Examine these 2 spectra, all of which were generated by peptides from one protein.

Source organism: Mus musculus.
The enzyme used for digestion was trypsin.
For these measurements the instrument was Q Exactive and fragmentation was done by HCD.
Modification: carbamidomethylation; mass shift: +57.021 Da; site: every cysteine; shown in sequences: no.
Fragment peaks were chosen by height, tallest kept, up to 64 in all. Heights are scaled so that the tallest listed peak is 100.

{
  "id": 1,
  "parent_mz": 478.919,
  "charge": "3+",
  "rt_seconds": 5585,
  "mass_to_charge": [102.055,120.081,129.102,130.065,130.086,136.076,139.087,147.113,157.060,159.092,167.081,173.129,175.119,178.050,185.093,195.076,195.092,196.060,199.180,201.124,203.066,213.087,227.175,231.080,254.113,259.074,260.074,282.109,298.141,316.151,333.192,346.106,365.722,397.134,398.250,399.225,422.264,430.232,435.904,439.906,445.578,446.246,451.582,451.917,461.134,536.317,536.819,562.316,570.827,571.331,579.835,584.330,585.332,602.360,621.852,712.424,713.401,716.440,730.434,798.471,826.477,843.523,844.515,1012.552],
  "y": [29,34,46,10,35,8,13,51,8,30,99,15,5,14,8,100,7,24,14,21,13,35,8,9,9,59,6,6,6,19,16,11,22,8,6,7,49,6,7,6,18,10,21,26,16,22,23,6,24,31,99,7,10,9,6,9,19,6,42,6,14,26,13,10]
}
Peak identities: 147.113 y1 | 333.192 y2 | 730.434 y5 | 365.722 y5(2+) | 843.523 y6 | 422.264 y6(2+) | 536.317 y8(2+) | 579.835 y9(2+) | 435.904 y10(3+) | 129.102 y1-H2O | 130.086 y1-NH3 | 713.401 y5-NH3 | 570.827 y9-H2O(2+) | 213.087 b2-CH4SO | 259.074 b2-H2O | 346.106 b3-H2O | 461.134 b4-H2O | 102.055 a1 | 199.180 internal-II-CO | 203.066 internal-SD | 227.175 internal-II | 298.141 internal-SDI-H2O | 316.151 internal-SDI | 398.250 internal-IQR | 584.330 internal-QRLW | 159.092 W immonium | 536.819 y8(2+) 13C | 571.331 y9-H2O(2+) 13C
What it could be:
1. EM[+15.9949]SDIIQRLWK (prob. 0.99)

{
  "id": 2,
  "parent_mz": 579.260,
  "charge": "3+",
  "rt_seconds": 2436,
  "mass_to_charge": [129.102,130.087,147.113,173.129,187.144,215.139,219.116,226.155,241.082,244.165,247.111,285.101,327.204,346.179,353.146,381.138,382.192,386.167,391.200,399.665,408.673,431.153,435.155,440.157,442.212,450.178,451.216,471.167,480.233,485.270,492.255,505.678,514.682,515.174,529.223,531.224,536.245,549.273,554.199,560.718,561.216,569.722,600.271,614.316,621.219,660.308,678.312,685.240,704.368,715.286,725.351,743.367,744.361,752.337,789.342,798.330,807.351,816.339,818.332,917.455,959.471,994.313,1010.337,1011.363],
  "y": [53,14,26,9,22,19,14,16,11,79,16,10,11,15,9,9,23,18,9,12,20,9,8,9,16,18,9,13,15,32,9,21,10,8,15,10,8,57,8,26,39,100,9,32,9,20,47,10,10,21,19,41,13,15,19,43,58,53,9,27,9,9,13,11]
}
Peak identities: 147.113 y1 | 244.165 y2 | 391.200 y3 | 492.255 y4 | 549.273 y5 | 678.312 y6 | 807.351 y7 | 382.192 b3 | 529.223 b4 | 600.271 b5 | 715.286 b6 | 816.339 b7 | 408.673 b7(2+) | 129.102 y1-H2O | 130.087 y1-NH3 | 226.155 y2-H2O | 327.204 y3-CH4SO | 485.270 y5-CH4SO | 614.316 y6-CH4SO | 660.308 y6-H2O | 789.342 y7-H2O | 752.337 b7-CH4SO | 798.330 b7-H2O | 399.665 b7-H2O(2+) | 435.155 internal-M[+15.9949]ADT | 471.167 internal-HM[+15.9949]AD
What it could be:
1. LMHM[+15.9949]ADTIEEGTM[+15.9949]PK (prob. 0.95)

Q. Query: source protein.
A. Guanine nucleotide-binding protein G(t) subunit alpha-1 (Gnat1, P20612).

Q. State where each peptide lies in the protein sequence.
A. LMHMADTIEEGTMPK (103-117), EMSDIIQRLWK (118-128).

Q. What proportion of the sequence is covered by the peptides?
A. The protein has 350 residues and they cover 26 of them (7%).